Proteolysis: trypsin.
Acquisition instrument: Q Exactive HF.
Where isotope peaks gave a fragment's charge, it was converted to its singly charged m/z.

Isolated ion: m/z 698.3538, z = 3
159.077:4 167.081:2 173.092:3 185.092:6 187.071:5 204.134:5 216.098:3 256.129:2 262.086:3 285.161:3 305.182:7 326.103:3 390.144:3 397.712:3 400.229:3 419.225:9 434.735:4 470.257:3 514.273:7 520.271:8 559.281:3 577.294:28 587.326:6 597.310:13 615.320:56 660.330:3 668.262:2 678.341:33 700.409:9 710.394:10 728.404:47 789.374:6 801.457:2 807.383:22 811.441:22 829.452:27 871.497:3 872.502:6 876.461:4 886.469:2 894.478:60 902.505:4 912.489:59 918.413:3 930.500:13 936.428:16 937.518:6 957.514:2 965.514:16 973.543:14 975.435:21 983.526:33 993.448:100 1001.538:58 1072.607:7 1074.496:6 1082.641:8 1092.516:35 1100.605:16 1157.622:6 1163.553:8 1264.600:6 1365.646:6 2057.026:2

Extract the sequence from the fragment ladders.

A neutral mass of 2092.040 Da follows from the precursor at m/z 698.3538 with charge 3+.

From a start of water plus a proton (19.018), the y ions read from the C-terminal end:
y2 204.134: +185.116 = possibly G + K (order not shown)
y3 305.182: +101.048 = T
y4 419.225: +114.043 = N
y5 520.271: +101.046 = T
y6 577.294: +57.023 = G
y7 678.341: +101.047 = T
y8 807.383: +129.042 = E
y9 936.428: +129.045 = E
y10 993.448: +57.020 = G
y11 1092.516: +99.068 = V
y12 1163.553: +71.037 = A
y13 1264.600: +101.047 = T
y14 1365.646: +101.046 = T
MH+ - last y ion: 727.40 = a gap that this step does not resolve

b ladder, read from the N-terminal end, beginning with a proton (1.007):
b? 400.229: +399.222 = a gap that this step does not resolve
b? 514.273: +114.044 = N
b? 615.320: +101.047 = T
b? 728.404: +113.084 = L/I
b? 829.452: +101.048 = T
b? 930.500: +101.048 = T
b? 1001.538: +71.038 = A
b? 1100.605: +99.067 = V
b? 1157.622: +57.017 = G

So far the sequence reads [399.222 Da]NTLTTAVGEETGTNT[185.116 Da], with masses in place of the unread parts. I and L are not distinguished.

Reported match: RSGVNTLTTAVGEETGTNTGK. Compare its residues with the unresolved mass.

RSGV weighs 399.223, for the gap of 399.222.
GK weighs 185.116, for the gap of 185.116.
The peptide's calculated mass is 2092.040 Da.

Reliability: confident, 99%
Identified fragments: y(10)+ (993.448), b(9)-H2O+ (912.489), b(10)+ (1001.538), b(6)+ (615.320), b(7)+ (728.404), y(11)+ (1092.516), y(7)+ (678.341), b(10)-H2O+ (983.526), y(6)+ (577.294), b(8)+ (829.452), y(8)+ (807.383), b(8)-H2O+ (811.441), y(10)-H2O+ (975.435), b(11)+ (1100.605), y(9)+ (936.428), a(10)+ (973.543), b(6)-H2O+ (597.310), b(9)+ (930.500), b(7)-H2O+ (710.394), y(4)+ (419.225), a(7)+ (700.409), y(5)+ (520.271), y(12)+ (1163.553), a(11)+ (1072.607), b(5)+ (514.273), y(3)+ (305.182), y(11)-H2O+ (1074.496), y(8)-H2O+ (789.374), y(14)+ (1365.646), b(12)+ (1157.622), a(6)+ (587.326), y(13)+ (1264.600), int(GE) (187.071), y(2)+ (204.134), int(TG) (159.077), a(9)+ (902.505), y(9)-H2O+ (918.413), y(6)-H2O+ (559.281), b(4)+ (400.229), y(7)-H2O+ (660.330), int(NT) (216.098), int(TA) (173.092), a(8)+ (801.457)